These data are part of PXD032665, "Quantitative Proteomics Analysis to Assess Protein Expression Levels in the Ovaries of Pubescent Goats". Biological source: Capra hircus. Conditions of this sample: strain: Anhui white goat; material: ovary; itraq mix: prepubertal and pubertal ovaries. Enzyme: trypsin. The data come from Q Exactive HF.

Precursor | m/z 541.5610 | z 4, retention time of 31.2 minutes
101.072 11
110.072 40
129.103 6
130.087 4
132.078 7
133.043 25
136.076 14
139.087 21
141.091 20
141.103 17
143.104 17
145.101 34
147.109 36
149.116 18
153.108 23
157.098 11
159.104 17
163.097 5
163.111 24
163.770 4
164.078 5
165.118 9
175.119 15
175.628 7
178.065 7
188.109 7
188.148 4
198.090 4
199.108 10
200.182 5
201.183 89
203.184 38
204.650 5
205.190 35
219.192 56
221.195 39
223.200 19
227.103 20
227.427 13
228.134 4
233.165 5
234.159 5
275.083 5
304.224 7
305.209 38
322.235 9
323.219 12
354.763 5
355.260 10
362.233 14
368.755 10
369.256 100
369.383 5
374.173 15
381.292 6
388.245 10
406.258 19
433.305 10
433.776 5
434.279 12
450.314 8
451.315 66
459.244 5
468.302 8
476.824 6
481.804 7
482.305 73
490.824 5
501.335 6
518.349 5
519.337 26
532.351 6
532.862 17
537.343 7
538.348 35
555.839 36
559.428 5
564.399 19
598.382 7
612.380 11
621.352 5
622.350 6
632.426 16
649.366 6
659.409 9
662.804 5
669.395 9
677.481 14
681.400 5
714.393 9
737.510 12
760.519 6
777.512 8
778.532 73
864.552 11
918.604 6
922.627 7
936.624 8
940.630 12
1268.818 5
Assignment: [iTRAQ8plex]-K[iTRAQ8plex]PEFINC[Carbamidomethyl]QSK[iTRAQ8plex] (99%)
Modifications: an iTRAQ 8-plex tag on the N-terminus, an iTRAQ 8-plex tag on K1, carbamidomethylation on C7 and an iTRAQ 8-plex tag on K10
Chemical formula: C75[13C]21H159N24[15N]3O26S
Calculated mass: 2162.2286 Da
Precursor error: -6.3 ppm
Cleavages seen: 7 of 9
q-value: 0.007
Measured neutral mass: 2162.215 Da
Peaks accounted for:
ion	m/z
y1	451.315
y2	538.348
b1	737.510
b1²⁺	369.256
b3²⁺	482.305
b4²⁺	555.839
b5²⁺	612.380
b6²⁺	669.395
y1-H2O	433.305
immonium Q	101.072
immonium C(cam)	133.043
tag ion	305.209